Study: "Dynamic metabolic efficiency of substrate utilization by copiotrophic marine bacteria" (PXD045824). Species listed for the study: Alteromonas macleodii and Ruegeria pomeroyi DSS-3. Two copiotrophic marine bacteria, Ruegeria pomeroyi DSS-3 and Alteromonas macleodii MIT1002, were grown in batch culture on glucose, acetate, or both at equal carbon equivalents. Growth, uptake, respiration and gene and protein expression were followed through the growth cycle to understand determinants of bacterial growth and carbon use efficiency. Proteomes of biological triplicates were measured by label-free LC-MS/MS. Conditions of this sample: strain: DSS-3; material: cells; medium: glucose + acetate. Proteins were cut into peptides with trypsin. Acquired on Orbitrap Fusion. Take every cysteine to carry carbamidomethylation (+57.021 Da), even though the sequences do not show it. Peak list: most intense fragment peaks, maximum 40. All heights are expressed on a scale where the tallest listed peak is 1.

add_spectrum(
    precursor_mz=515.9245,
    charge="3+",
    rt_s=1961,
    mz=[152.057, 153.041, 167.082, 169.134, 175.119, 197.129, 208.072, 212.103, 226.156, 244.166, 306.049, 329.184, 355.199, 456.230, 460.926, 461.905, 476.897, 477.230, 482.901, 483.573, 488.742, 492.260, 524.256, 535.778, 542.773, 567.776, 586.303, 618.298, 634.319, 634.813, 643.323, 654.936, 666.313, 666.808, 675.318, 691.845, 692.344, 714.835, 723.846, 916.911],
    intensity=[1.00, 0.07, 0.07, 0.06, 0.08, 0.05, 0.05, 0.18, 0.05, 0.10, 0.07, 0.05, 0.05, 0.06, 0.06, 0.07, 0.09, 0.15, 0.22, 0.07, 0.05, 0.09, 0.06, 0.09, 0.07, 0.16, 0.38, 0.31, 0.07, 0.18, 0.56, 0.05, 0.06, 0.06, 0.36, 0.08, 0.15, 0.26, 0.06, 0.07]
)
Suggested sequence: VPNTSAANM[Oxidation]AQNRR, 0.99
Modifications: oxidation on M9; Chemical formula: C60H104N24O22S; Calculated monoisotopic mass: 1544.7478 Da; Explained intensity: 52%; Backbone bonds with an ion: 7 of 13; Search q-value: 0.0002; Protein match: OmpA family protein (SPOA0004, Q5LLK5); Organism: Ruegeria pomeroyi; Precursor neutral mass: 1544.752 Da
Interpreted peaks:
  169.134 a2
  175.119 y1
  197.129 b2
  482.901 y13^3+
  488.742 y8^2+
  492.260 y9-CH4SO^2+
  524.256 y9^2+
  535.778 y10-CH4SO^2+
  567.776 y10^2+
  586.303 y11-CH4SO^2+
  618.298 y11^2+
  643.323 y12-CH4SO^2+
  666.313 y12-H2O^2+
  666.808 y12-NH3^2+
  675.318 y12^2+
  691.845 y13-CH4SO^2+
  714.835 y13-H2O^2+
  723.846 y13^2+